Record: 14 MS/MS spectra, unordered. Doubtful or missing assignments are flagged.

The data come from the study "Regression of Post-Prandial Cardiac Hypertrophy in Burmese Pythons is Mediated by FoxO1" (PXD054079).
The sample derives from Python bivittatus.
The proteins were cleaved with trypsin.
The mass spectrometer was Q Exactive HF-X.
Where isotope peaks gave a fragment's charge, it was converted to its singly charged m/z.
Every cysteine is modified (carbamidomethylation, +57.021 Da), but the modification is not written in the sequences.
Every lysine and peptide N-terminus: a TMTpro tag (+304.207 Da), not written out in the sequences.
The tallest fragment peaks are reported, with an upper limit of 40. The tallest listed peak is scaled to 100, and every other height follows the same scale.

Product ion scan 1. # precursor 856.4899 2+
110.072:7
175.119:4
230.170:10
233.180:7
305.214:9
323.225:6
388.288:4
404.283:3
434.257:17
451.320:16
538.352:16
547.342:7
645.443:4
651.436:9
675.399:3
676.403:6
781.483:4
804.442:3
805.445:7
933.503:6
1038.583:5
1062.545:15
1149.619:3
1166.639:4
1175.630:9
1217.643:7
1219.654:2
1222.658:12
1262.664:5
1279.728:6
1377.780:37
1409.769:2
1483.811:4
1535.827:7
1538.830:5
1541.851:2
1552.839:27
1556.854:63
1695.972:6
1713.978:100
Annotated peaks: 305.214 -> intact tag; 434.257 -> b1; 451.320 -> y1; 538.352 -> y2; 547.342 -> b2; 651.436 -> y3; 675.399 -> b3; 804.442 -> b4
Proposed peptides: {"ELQEQELSK": "firm"}
PTMs: only the fixed ones; Chemical formula: C62[13C]14H128N14[15N]4O25; Calculated monoisotopic mass: 1710.9649 Da; Error: +0.2 ppm; Bond coverage: 7 of 8; Source protein: Dematin (DMTN, A0A9F5N100); Precursor neutral mass: 1710.965 Da

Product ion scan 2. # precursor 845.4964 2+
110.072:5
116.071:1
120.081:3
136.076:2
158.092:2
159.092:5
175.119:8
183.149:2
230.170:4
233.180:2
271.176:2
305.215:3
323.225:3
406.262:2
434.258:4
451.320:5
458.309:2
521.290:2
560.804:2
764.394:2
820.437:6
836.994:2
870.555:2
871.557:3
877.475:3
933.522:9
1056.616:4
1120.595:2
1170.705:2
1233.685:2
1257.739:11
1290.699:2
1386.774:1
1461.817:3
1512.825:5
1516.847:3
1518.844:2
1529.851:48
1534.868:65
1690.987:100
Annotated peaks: 158.092 -> y1-NH3; 159.092 -> imm W; 175.119 -> y1; 271.176 -> y2-NH3; 305.215 -> intact tag; 406.262 -> a1; 434.258 -> b1; 458.309 -> y4; 521.290 -> b2; 820.437 -> b5; 870.555 -> y7; 933.522 -> b6; 1056.616 -> y9
Proposed peptides: {"ESIGELWLGLLR": "tentative", "ESLGELWLGLLR": "tentative"}
Mass alone cannot separate the I and L versions.
Precursor neutral mass: 1688.978 Da

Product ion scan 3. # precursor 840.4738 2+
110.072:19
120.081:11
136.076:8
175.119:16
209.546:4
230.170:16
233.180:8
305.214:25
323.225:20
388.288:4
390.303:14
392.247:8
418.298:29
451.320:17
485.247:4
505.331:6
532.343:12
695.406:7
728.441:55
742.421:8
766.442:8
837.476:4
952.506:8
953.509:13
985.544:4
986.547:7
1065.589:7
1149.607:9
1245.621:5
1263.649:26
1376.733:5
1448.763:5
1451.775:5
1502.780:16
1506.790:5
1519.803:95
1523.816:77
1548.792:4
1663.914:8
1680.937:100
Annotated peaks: 136.076 -> imm Y; 175.119 -> y1; 305.214 -> intact tag; 390.303 -> a1; 418.298 -> b1; 485.247 -> y4-NH3; 532.343 -> b2; 695.406 -> b3; 728.441 -> y6; 766.442 -> b4; 837.476 -> b5; 952.506 -> b6; 985.544 -> y9; 1065.589 -> b7; 1245.621 -> y11-NH3
Proposed peptides: {"INYAADLLNNVR": "firm"}
PTMs: only the fixed ones; Chemical formula: C68[13C]7H123N19[15N]2O22; Calculated monoisotopic mass: 1678.9327 Da; Error: +0.2 ppm; Bond coverage: 8 of 11; Source protein: Kelch-like protein 31 (LOC103065973, A0A9F5MS69); Precursor neutral mass: 1678.933 Da

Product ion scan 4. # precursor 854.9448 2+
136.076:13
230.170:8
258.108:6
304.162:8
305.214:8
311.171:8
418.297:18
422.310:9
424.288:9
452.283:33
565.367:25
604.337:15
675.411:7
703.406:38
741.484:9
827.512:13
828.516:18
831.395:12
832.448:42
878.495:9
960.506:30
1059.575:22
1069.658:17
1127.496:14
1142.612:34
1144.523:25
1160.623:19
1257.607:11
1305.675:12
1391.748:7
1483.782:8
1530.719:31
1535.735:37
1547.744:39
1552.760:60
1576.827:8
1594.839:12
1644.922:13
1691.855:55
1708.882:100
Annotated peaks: 305.214 -> intact tag; 424.288 -> a1; 452.283 -> b1; 565.367 -> b2; 831.395 -> y7; 878.495 -> b5; 1127.496 -> y10-NH3; 1144.523 -> y10; 1257.607 -> y11; 1391.748 -> b9; 1576.827 -> b11; 1708.882 -> precursor
Proposed peptides: {"FLPSELRDEGQN": "good"}
PTMs: only the fixed ones; Chemical formula: C68[13C]7H118N18[15N]2O25; Calculated monoisotopic mass: 1707.8753 Da; Error: -0.1 ppm; Bond coverage: 5 of 11; Source protein: Talin-1 isoform X1 (TLN1, A0A9F2WIY9); Precursor neutral mass: 1707.875 Da

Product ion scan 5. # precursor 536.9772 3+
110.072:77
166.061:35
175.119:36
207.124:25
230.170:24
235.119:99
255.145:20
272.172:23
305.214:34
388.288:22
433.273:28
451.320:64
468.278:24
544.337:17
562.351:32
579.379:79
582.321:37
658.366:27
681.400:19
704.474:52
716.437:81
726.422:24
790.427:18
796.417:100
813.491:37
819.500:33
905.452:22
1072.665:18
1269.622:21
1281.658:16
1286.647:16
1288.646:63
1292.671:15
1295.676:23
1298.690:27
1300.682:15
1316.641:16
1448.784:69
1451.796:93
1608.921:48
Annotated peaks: 175.119 -> y1; 255.145 -> y2-NH3; 272.172 -> y2; 305.214 -> intact tag; 433.273 -> b1; 704.474 -> y3; 790.427 -> b4; 819.500 -> y4; 905.452 -> b5; 1608.921 -> precursor
Proposed peptides: {"QLEDDKPR": "firm"}
PTMs: only the fixed ones; Chemical formula: C57[13C]14H119N15[15N]4O22; Calculated monoisotopic mass: 1607.9128 Da; Error: -1.9 ppm; Bond coverage: 5 of 7; Source protein: Eukaryotic translation initiation factor 4B (EIF4B, A0A9F2R388); Precursor neutral mass: 1607.910 Da

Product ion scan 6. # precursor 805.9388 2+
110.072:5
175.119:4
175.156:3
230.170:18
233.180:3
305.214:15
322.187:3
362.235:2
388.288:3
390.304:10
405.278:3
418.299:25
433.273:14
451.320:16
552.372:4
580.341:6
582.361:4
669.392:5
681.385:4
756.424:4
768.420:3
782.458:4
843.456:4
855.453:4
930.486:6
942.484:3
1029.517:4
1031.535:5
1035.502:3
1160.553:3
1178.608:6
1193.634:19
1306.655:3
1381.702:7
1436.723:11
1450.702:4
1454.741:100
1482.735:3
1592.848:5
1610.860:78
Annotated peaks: 305.214 -> intact tag; 405.278 -> a1; 433.273 -> b1; 451.320 -> y1; 580.341 -> b2; 582.361 -> y2; 669.392 -> y3; 681.385 -> b3; 756.424 -> y4; 768.420 -> b4; 843.456 -> y5; 855.453 -> b5; 930.486 -> y6; 942.484 -> b6; 1029.517 -> b7; 1031.535 -> y7; 1160.553 -> b8; 1178.608 -> y8; 1610.860 -> precursor
Proposed peptides: {"QFTSSSSMK": "firm"}
PTMs: only the fixed ones; Chemical formula: C57[13C]14H117N13[15N]4O22S; Calculated monoisotopic mass: 1609.8631 Da; Error: -0.0 ppm; Bond coverage: 8 of 8; Precursor neutral mass: 1609.863 Da

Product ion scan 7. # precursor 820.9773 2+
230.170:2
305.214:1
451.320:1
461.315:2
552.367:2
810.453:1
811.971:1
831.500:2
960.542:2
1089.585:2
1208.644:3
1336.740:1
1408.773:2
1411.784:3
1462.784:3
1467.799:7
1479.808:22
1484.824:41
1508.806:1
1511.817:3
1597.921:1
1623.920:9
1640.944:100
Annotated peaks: 305.214 -> intact tag; 451.320 -> y1; 461.315 -> b1; 552.367 -> y2; 810.453 -> y4; 811.971 -> precursor-H2O++; 831.500 -> b4; 960.542 -> b5; 1089.585 -> b6; 1640.944 -> precursor
Proposed peptides: {"RQLEEETK": "good"}
PTMs: only the fixed ones; Chemical formula: C58[13C]14H123N15[15N]4O23; Calculated monoisotopic mass: 1639.9390 Da; Error: +0.6 ppm; Bond coverage: 5 of 7; Precursor neutral mass: 1639.940 Da

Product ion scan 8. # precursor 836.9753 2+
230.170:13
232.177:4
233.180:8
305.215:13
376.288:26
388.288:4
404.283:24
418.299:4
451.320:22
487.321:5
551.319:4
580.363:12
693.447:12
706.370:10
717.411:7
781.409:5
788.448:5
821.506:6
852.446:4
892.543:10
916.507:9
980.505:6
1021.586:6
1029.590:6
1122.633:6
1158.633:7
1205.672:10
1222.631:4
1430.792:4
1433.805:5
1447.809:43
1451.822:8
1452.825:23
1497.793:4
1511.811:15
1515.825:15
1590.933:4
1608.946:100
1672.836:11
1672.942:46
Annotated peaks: 305.215 -> intact tag; 376.288 -> a1; 404.283 -> b1; 451.320 -> y1; 487.321 -> b2-CH4SO; 551.319 -> b2; 580.363 -> y2; 693.447 -> y3; 717.411 -> b4-CH4SO; 781.409 -> b4; 788.448 -> b5-CH4SO; 821.506 -> y4; 852.446 -> b5; 892.543 -> y5; 916.507 -> b6-CH4SO; 980.505 -> b6; 1021.586 -> y6; 1029.590 -> b7-CH4SO; 1122.633 -> y7; 1158.633 -> b8-CH4SO; 1205.672 -> y8-CH4SO; 1222.631 -> b8; 1672.942 -> precursor
Proposed peptides: {"VM[Oxidation]TEAQLEK": "firm"}
PTMs: oxidation on M2; Chemical formula: C60[13C]14H127N13[15N]4O23S; Calculated monoisotopic mass: 1671.9363 Da; Error: -0.1 ppm; Bond coverage: 8 of 8; Source protein: 28S ribosomal protein S22, mitochondrial isoform X1 (MRPS22, A0A9F2QVY7); Precursor neutral mass: 1671.936 Da

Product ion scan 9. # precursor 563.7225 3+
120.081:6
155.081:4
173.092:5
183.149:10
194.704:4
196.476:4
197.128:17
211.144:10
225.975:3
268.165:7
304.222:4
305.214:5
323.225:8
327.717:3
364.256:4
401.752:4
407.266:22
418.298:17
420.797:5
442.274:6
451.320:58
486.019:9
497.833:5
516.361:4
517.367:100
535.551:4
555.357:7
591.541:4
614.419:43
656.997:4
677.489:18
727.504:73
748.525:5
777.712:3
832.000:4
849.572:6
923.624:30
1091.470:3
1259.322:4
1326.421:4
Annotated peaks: 155.081 -> TA-H2O internal; 173.092 -> TA internal; 183.149 -> PI-CO internal; 197.128 -> VP internal; 211.144 -> PI internal; 305.214 -> intact tag; 418.298 -> b1; 451.320 -> y1; 517.367 -> b2; 614.419 -> b3; 677.489 -> y3; 727.504 -> b4; 748.525 -> y4; 849.572 -> y5; 923.624 -> b6-H2O
Proposed peptides: {"LVPILTALIK": "firm"}
PTMs: only the fixed ones; Chemical formula: C69[13C]14H147N13[15N]4O18; Calculated monoisotopic mass: 1688.1461 Da; Error: -0.3 ppm; Bond coverage: 8 of 9; Source protein: Mitochondrial GTPase 1 (MTG1, A0A9F5IGS4); Precursor neutral mass: 1688.146 Da

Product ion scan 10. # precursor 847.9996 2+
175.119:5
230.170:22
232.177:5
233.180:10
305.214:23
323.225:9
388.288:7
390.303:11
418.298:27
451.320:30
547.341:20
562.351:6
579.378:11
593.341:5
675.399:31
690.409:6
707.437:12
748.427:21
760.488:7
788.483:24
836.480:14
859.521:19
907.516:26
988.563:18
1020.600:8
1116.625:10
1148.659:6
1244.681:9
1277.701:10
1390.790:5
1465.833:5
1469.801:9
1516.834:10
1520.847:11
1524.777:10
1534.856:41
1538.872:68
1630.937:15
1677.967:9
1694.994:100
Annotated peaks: 305.214 -> intact tag; 390.303 -> a1; 418.298 -> b1; 451.320 -> y1; 547.341 -> b2; 562.351 -> y2-NH3; 579.378 -> y2; 675.399 -> b3; 690.409 -> y3-NH3; 707.437 -> y3; 760.488 -> a4; 788.483 -> b4; 836.480 -> y4; 859.521 -> b5; 907.516 -> y5; 988.563 -> b6; 1020.600 -> y6; 1116.625 -> b7; 1148.659 -> y7; 1244.681 -> b8; 1277.701 -> y8; 1694.994 -> precursor
Proposed peptides: {"LEQIAEQQK": "firm"}
PTMs: only the fixed ones; Chemical formula: C62[13C]14H129N15[15N]4O23; Calculated monoisotopic mass: 1693.9860 Da; Error: -0.8 ppm; Bond coverage: 8 of 8; Source protein: RNA-binding protein Raly isoform X1 (RALY, A0A9F5MXX9); Precursor neutral mass: 1693.985 Da

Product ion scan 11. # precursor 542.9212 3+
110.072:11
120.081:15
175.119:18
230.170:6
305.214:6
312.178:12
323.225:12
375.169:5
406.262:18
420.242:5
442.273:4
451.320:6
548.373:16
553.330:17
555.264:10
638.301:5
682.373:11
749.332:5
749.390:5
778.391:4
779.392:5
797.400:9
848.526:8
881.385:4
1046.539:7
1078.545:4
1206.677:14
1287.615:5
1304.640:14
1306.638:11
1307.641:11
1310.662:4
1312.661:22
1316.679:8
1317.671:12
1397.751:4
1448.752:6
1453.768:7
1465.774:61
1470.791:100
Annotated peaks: 110.072 -> imm H; 120.081 -> imm F; 175.119 -> y1; 305.214 -> intact tag; 312.178 -> y2; 406.262 -> b1; 553.330 -> b2; 555.264 -> y4; 638.301 -> y5-CH4SO; 682.373 -> b3; 779.392 -> b4-H2O; 797.400 -> b4; 881.385 -> y7-CH4SO
Proposed peptides: {"TFEDQM[Oxidation]NEHR": "firm"}
PTMs: oxidation on M6; Chemical formula: C61[13C]7H104N18[15N]2O24S; Calculated monoisotopic mass: 1625.7429 Da; Error: -0.7 ppm; Bond coverage: 7 of 9; Source protein: Myosin-7 (LOC103065114, A0A9F5IWW7); Precursor neutral mass: 1625.742 Da

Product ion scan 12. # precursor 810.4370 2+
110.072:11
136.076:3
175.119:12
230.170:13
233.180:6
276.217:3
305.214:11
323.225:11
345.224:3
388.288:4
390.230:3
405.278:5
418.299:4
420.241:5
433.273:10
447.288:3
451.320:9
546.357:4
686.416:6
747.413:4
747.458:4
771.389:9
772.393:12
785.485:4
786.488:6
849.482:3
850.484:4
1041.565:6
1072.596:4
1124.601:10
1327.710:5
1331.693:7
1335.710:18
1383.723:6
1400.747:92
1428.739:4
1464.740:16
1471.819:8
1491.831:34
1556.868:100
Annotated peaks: 175.119 -> y1; 305.214 -> intact tag; 405.278 -> a1; 433.273 -> b1; 686.416 -> b4-CH4SO; 771.389 -> y8; 785.485 -> b5-CH4SO; 849.482 -> b5; 1428.739 -> b12-NH3
Proposed peptides: {"QM[Oxidation]GLVPGWGGAAR": "good"}
PTMs: oxidation on M2; Chemical formula: C65[13C]7H115N19[15N]2O19S; Calculated monoisotopic mass: 1618.8574 Da; Error: +1.2 ppm; Bond coverage: 3 of 12; Source protein: Ethylmalonyl-CoA decarboxylase (ECHDC1, A0A9F5J073); Precursor neutral mass: 1618.859 Da

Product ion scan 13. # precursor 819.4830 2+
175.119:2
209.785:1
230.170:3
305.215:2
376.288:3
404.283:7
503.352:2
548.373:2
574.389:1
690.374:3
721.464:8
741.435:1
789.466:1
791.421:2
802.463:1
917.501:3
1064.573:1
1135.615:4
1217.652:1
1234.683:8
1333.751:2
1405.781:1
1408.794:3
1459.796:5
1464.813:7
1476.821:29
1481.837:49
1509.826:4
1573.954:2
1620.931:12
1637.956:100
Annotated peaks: 175.119 -> y1; 305.215 -> intact tag; 376.288 -> a1; 404.283 -> b1; 503.352 -> b2; 574.389 -> b3; 721.464 -> y3; 917.501 -> b6; 1064.573 -> y6; 1135.615 -> y7; 1217.652 -> y8-NH3; 1234.683 -> y8; 1637.956 -> precursor
Proposed peptides: {"VVANNDKNR": "firm"}
PTMs: only the fixed ones; Chemical formula: C57[13C]14H122N18[15N]4O21; Calculated monoisotopic mass: 1636.9506 Da; Error: +0.5 ppm; Bond coverage: 5 of 8; Source protein: Filamin-C (FLNC, A0A9F5IMK9); Precursor neutral mass: 1636.951 Da

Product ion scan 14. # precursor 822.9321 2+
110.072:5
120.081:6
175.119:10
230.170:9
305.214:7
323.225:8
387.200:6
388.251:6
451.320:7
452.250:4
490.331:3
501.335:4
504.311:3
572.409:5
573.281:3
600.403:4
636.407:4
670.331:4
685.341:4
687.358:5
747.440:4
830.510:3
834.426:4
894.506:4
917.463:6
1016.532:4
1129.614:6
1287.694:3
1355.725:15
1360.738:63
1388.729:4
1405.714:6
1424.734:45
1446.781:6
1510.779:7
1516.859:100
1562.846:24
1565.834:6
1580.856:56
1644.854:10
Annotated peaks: 120.081 -> imm F; 175.119 -> y1; 305.214 -> intact tag; 387.200 -> y3-NH3; 452.250 -> b1; 501.335 -> b2-CH4SO; 573.281 -> y4-NH3; 600.403 -> b3-CH4SO; 636.407 -> a3; 670.331 -> y5-NH3; 687.358 -> y5; 747.440 -> b4-CH4SO; 834.426 -> y6; 894.506 -> b5-CH4SO; 917.463 -> y7-CH4SO; 1016.532 -> y8-CH4SO; 1129.614 -> y9-CH4SO; 1644.854 -> precursor
Proposed peptides: {"M[Oxidation]LVM[Oxidation]FPWTQR": "good"}
PTMs: oxidation on M1 and oxidation on M4; Chemical formula: C69[13C]7H118N16[15N]2O18S2; Calculated monoisotopic mass: 1643.8488 Da; Error: +0.5 ppm; Bond coverage: 4 of 9; Source protein: Hemoglobin subunit beta-2-like (LOC103064415, A0A9F2WLS5); Precursor neutral mass: 1643.850 Da